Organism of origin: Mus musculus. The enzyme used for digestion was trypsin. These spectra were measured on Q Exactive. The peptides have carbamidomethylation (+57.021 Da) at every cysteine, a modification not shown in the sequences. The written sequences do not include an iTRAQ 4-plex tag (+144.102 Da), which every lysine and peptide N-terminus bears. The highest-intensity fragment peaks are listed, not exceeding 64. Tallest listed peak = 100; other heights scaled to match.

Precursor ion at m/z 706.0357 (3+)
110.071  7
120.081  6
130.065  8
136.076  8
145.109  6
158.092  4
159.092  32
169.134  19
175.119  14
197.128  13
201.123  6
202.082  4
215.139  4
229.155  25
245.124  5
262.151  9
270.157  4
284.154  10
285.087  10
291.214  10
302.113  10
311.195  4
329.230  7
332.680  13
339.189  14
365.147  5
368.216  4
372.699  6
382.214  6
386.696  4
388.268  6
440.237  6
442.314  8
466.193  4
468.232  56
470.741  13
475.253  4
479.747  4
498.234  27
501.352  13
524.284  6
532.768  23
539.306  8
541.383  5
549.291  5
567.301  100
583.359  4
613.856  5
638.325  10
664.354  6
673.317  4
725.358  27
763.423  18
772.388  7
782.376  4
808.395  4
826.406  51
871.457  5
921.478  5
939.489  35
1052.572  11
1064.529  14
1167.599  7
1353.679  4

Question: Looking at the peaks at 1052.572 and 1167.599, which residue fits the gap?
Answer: The gap equals 115.027 and corresponds to aspartate (D), which has a residue mass of 115.027.

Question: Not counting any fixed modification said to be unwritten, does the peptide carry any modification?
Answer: No, there is none to report.

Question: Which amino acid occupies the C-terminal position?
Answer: Arginine (R).

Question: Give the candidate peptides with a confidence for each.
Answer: GHEVPVWDILTSNYVSR [99%]

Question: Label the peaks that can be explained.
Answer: 110.071 is immonium H, 136.076 is immonium Y, 145.109 is tag ion, 158.092 is y1-NH3, 159.092 is immonium W, 169.134 is int VP-CO, 175.119 is y1, 197.128 is int VP, 202.082 is int SN, 215.139 is int LT, 245.124 is y2-NH3, 262.151 is y2, 284.154 is b4++, 302.113 is int WD, 311.195 is a2, 332.680 is b5++, 339.189 is b2, 365.147 is int SNY, 382.214 is b6++, 440.237 is a3, 466.193 is int TSNY, 468.232 is b3, 475.253 is b7++, 498.234 is int PVWD, 524.284 is y4, 532.768 is b8++, 539.306 is a4, 549.291 is b4-H2O, 567.301 is b4, 638.325 is y5, 664.354 is b5, 725.358 is y6, 763.423 is b6, 808.395 is y7-H2O, 826.406 is y7, 921.478 is y8-H2O, 939.489 is y8, 1052.572 is y9, 1064.529 is b8, 1167.599 is y10, 1353.679 is y11

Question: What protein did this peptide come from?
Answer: Epiplakin (Eppk1, Q8R0W0), residues 2531 to 2547.

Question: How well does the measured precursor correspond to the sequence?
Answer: The calculated m/z equals 706.0363; accordingly, the error equals -0.9 ppm.